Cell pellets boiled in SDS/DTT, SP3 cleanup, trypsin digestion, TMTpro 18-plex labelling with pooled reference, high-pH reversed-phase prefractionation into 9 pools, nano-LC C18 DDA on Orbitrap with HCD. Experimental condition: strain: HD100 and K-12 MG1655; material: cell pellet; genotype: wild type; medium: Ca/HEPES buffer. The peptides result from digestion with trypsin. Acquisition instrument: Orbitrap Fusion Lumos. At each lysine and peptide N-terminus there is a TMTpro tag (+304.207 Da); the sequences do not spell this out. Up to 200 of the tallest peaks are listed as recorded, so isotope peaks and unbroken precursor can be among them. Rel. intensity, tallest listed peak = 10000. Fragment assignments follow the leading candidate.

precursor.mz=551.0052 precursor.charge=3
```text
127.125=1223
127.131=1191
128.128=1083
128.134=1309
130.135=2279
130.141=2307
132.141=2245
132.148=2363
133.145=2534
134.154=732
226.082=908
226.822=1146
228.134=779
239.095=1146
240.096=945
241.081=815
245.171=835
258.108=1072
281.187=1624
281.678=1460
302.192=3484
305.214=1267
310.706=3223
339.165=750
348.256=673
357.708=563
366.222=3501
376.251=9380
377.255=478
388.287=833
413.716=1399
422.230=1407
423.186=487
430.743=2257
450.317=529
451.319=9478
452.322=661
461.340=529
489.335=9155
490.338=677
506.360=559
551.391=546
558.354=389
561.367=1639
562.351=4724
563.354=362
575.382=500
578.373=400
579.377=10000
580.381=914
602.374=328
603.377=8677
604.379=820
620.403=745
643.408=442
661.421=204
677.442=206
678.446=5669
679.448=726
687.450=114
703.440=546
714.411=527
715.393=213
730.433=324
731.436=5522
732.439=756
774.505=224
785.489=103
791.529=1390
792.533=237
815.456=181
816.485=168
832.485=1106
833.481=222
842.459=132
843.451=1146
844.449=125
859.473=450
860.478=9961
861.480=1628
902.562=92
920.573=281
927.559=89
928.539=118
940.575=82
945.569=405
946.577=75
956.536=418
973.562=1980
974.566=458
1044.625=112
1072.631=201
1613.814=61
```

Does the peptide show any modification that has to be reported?
None to report.

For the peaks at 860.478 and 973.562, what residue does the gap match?
Spacing 113.084 -> leucine or isoleucine (L/I), residue mass 113.084.

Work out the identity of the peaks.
[(579.377, "y2+"), (860.478, "b5+"), (451.319, "y1+"), (376.251, "b1+"), (489.335, "b2+"), (603.377, "b3+"), (678.446, "y3+"), (731.436, "b4+"), (562.351, "y2-NH3+"), (133.145, "reporter"), (132.148, "reporter"), (130.141, "reporter"), (130.135, "reporter"), (132.141, "reporter"), (973.562, "b6+"), (561.367, "y2-H2O+"), (861.480, "b5+ isotope"), (281.678, "y2-NH3++"), (791.529, "y4+"), (128.134, "reporter"), (305.214, "whole tag"), (127.125, "reporter"), (127.131, "reporter"), (843.451, "b5-NH3+"), (832.485, "a5+"), (128.128, "reporter"), (258.108, "internal QE"), (240.096, "internal QE-H2O"), (580.381, "y2+ isotope"), (604.379, "b3+ isotope"), (228.134, "internal LN"), (732.439, "b4+ isotope"), (134.154, "reporter"), (679.448, "y3+ isotope"), (490.338, "b2+ isotope"), (348.256, "a1+"), (452.322, "y1+ isotope"), (703.440, "a4+"), (461.340, "a2+"), (714.411, "b4-NH3+"), (575.382, "a3+"), (377.255, "b1+ isotope"), (974.566, "b6+ isotope"), (956.536, "b6-NH3+"), (945.569, "a6+"), (563.354, "y2-NH3+ isotope"), (920.573, "y5+"), (792.533, "y4+ isotope"), (774.505, "y4-NH3+"), (833.481, "a5+ isotope"), (661.421, "y3-NH3+"), (1072.631, "b7+"), (844.449, "b5-NH3+ isotope"), (902.562, "y5-H2O+"), (946.577, "a6+ isotope")]

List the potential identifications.
* ALNQELVQK	very high, 99%